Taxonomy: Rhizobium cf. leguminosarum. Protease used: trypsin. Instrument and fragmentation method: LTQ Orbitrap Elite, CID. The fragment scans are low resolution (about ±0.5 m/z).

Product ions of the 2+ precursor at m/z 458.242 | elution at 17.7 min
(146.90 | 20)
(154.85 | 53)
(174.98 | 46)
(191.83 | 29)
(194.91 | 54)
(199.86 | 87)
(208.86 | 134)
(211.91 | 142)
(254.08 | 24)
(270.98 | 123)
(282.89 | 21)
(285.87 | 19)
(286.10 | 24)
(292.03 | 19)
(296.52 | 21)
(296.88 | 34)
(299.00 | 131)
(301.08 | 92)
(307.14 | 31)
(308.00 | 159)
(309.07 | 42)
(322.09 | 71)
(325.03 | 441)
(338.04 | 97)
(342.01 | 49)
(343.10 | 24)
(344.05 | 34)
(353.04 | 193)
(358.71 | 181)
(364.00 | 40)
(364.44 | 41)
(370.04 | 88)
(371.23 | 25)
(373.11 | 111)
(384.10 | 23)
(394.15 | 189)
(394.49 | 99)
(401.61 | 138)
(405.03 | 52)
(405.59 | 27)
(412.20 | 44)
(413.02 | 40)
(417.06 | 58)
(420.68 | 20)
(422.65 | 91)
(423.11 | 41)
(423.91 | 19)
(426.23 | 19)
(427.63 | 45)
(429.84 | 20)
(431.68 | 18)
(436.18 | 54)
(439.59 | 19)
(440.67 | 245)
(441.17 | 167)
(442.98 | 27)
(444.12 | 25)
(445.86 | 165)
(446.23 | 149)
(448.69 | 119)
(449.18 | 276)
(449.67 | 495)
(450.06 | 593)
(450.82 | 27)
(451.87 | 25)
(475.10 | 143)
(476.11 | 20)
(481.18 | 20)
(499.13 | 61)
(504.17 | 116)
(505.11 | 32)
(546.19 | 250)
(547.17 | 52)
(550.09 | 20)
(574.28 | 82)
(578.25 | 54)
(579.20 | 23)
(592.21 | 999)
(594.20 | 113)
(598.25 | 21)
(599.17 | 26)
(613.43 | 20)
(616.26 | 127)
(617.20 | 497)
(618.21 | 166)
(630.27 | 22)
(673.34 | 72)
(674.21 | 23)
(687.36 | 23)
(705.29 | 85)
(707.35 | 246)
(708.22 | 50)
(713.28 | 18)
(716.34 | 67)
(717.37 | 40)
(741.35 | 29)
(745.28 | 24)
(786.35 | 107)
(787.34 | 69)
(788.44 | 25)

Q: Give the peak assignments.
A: y1 +R 174.98, y2 +Y 338.04, y3 +H 475.10, y4 +A 546.19, y5 +A 617.20, y6 +V 716.34, y6 2+ 358.71, y7 2+ +A 394.15, b3 +GAA 199.86, b4 +V 299.00, b5 +A 370.04, b6 +A 441.17, b7 +H 578.25, b8 +Y 741.35, b6-H2O 423.11, precursor-H2O 2+ 449.18, precursor-NH3 2+ 450.06, b5 M+1 371.23, y3 M+1 476.11, y4 M+1 547.17, b7 M+1 579.20, y5 M+1 618.21, y6 M+1 717.37

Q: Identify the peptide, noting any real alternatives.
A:
1. GAAVAAHYR (0.99)